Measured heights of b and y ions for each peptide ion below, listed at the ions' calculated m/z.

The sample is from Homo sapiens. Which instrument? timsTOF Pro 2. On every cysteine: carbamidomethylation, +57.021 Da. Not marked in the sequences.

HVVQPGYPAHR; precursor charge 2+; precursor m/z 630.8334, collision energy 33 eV
480.268	95	y(4)
618.336	100	b(6)
797.405	57	y(7)
925.464	92	y(8)
949.489	87	b(9)

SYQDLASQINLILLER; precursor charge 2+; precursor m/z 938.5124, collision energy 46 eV
379.161	73	b(3)
417.246	59	y(3)
494.188	85	b(4)
530.330	62	y(4)
607.272	62	b(5)
643.414	75	y(5)
678.309	52	b(6)
870.541	61	y(7)
983.625	40	y(8)
1006.484	21	b(9)
1111.683	46	y(9)
1198.715	44	y(10)
1269.753	100	y(11)
1497.864	30	y(13)

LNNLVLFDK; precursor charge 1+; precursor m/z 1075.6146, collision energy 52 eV
262.140	94	y(2)
342.177	80	b(3)
409.208	100	y(3)
455.261	81	b(4)
522.292	66	y(4)
554.330	36	b(5)
621.361	44	y(5)
667.414	64	b(6)
734.445	45	y(6)
814.482	17	b(7)
929.509	41	b(8)
962.531	35	y(8)

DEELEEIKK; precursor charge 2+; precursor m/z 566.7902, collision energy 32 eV
245.077	36	b(2)
275.208	27	y(2)
374.119	19	b(3)
388.292	20	y(3)
487.203	20	b(4)
517.334	34	y(4)
616.246	26	b(5)
646.377	100	y(5)
745.289	21	b(6)
759.461	72	y(6)
858.373	15	b(7)
888.504	94	y(7)

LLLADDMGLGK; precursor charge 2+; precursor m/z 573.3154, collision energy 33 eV
505.280	89	y(5)
620.307	76	y(6)
735.334	96	y(7)
806.371	100	y(8)
919.455	64	y(9)
999.518	39	b(10)
1032.539	66	y(10)

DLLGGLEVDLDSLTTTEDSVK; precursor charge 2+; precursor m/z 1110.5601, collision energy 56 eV
342.202	66	b(3)
448.240	100	y(4)
456.245	38	b(5)
569.329	46	b(6)
577.283	22	y(5)
678.330	66	y(6)
698.372	46	b(7)
779.378	37	y(7)
797.440	25	b(8)
880.426	89	y(8)
912.467	64	b(9)
993.510	74	y(9)
1025.551	35	b(10)
1080.542	54	y(10)
1195.569	41	y(11)
1308.653	37	y(12)
1423.680	62	y(13)

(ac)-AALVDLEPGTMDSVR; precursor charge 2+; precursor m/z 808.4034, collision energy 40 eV
476.246	100	y(4)
862.409	79	y(8)
991.451	90	y(9)
1104.535	62	y(10)
1219.562	76	y(11)
1318.631	49	y(12)

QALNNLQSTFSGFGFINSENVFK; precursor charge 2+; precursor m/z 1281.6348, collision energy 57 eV
294.181	100	y(2)
313.187	91	b(3)
393.250	81	y(3)
427.230	63	b(4)
507.293	63	y(4)
541.273	19	b(5)
636.335	39	y(5)
654.357	7	b(6)
723.367	45	y(6)
782.416	23	b(7)
837.410	30	y(7)
869.448	55	b(8)
950.494	67	y(8)
970.495	89	b(9)
1154.584	19	y(10)
1358.674	86	y(12)
1408.686	30	b(13)
1445.706	55	y(13)

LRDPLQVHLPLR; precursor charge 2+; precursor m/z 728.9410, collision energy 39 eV
385.219	100	b(3)
385.256	44	y(3)
498.340	27	y(4)
635.399	26	y(5)
723.415	30	b(6)
734.467	30	y(6)
822.483	45	b(7)
959.542	3	b(8)
1072.626	27	b(9)
1072.663	22	y(9)
1187.690	35	y(10)
1282.763	28	b(11)

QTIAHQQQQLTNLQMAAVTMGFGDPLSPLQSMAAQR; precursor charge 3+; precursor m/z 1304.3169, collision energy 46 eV
374.215	86	y(3)
576.292	79	y(5)
816.926	14	b(14)^2
953.961	36	y(18)^2
1001.520	49	y(9)
1003.018	96	b(18)^2
1053.542	71	b(19)^2
1088.552	34	y(10)
1221.107	100	b(22)^2
1298.688	31	y(12)
1307.131	49	b(24)^2
1412.199	91	b(26)^2
1455.715	68	b(27)^2